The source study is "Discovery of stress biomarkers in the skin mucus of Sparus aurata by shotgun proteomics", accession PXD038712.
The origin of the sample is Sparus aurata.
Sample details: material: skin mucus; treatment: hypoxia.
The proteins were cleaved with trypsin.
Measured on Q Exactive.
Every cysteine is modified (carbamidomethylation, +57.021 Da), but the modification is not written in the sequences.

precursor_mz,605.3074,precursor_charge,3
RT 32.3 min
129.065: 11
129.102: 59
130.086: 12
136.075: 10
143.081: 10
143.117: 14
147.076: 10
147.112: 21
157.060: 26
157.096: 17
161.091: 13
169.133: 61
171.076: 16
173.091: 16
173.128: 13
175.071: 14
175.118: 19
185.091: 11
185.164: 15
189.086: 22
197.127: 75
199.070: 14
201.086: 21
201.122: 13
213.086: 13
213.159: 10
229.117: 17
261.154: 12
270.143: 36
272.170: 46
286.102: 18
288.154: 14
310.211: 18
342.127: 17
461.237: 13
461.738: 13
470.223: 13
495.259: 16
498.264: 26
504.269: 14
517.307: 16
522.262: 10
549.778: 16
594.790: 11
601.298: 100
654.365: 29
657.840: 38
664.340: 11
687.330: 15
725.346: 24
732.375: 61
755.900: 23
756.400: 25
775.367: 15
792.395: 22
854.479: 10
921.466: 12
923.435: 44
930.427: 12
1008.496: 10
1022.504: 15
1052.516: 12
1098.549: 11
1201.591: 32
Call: SSEPVLPDEKPHPEPR 0.99
Modified residues: none
Calculated mass: 1812.9006 Da
Precursor error: -0.1 ppm
Protein match: Tight junction protein 2a (zona occludens 2) (TJP2, A0A671XIC6)
Location: 1084-1099
Organism: Sparus aurata
Measured neutral mass: 1812.900 Da
Stretches of unproven order: P4-V5, P7-D8, E9-K10, P11-H12, P13-E14
Annotated peaks: 175.118 is y1, 272.170 is y2, 498.264 is y4, 732.375 is y6, 495.259 is y8²⁺, 1201.591 is y10, 601.298 is y10²⁺, 657.840 is y11²⁺, 755.900 is y13²⁺, 504.269 is y13³⁺, 175.071 is b2, 157.060 is b2-H2O, 286.102 is b3-H2O, 147.076 is a2, 310.211 is internal PVL, 342.127 is internal PDE, 470.223 is internal PDEK, 756.400 is y13²⁺ isotope
Likely co-fragmented peptide: STVMQQQFNK [z=2] - 147.112 is y1, 189.086 is b2, 261.154 is y2, 288.154 is b3, 664.340 is y5, 792.395 is y6, 923.435 is y7, 1022.504 is y8